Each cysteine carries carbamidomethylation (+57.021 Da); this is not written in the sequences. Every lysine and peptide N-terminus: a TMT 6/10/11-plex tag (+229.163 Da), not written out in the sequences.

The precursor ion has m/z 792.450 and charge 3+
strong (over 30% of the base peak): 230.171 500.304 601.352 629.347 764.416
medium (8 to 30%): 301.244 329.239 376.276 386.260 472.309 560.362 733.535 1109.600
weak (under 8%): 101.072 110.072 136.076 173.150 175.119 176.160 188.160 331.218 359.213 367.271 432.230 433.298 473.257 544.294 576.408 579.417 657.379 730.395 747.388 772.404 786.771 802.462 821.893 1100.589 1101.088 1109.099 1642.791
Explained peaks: y1+ 376.276, y2+ 733.535, y2++ 367.271, y10++ 802.462, b1+ 359.213, b2+ 473.257, b3+ 544.294, b4+ 657.379, b5+ 772.404, b13+ 1642.791, b13++ 821.893, a1+ 331.218, p-NH3+++ 786.771, immonium Q 101.072, whole tag 230.171
Putative IDs:
- ENAIDRAEQAEADKK | 0.45
- ENALDRAEQAEADKK | 0.45

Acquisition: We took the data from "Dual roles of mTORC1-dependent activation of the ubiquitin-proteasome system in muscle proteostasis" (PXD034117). Source species: Mus musculus. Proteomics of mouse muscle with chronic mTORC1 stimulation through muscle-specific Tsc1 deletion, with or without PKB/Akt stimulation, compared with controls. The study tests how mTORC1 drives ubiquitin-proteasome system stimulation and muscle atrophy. The digesting enzyme was trypsin. Mass spectrometer used: Q Exactive HF.